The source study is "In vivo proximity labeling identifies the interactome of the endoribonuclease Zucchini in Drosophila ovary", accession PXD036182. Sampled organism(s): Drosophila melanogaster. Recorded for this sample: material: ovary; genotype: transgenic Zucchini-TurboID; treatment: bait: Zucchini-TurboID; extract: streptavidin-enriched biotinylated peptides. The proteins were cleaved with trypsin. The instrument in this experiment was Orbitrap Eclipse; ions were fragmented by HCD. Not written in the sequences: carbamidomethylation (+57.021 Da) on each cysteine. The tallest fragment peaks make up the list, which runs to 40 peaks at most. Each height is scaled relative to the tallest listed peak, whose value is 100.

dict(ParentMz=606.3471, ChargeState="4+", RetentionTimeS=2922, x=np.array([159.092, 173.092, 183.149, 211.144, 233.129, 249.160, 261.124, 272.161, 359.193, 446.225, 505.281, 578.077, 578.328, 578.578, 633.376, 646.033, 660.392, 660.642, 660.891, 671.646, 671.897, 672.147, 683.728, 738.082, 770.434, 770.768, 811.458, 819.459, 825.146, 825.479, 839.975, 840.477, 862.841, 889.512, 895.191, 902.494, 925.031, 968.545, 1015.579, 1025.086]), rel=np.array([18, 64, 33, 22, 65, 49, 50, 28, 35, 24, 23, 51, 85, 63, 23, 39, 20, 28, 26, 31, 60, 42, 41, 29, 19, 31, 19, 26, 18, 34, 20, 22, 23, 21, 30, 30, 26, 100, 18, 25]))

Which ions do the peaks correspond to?
* 505.281 = y4+
* 633.376 = y5+
* 819.459 = y6+
* 660.891 = y10++
* 839.975 = y13++
* 889.512 = y14++
* 925.031 = y15++
* 968.545 = y16++
* 646.033 = y16+++
* 1025.086 = y17++
* 683.728 = y17+++
* 738.082 = y18+++
* 770.434 = y19+++
* 578.077 = y19++++
* 211.144 = b2+
* 261.124 = y2-NH3+
* 183.149 = a2+
* 272.161 = int. ISA
* 159.092 = W immonium
* 578.328 = y19++++ isotope
* 578.578 = y19++++ 2nd isotope
* 770.768 = y19+++ isotope
* 840.477 = y13++ isotope

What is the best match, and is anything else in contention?
LPYISAVSDRKLLFWKVQMK
Confidence: confident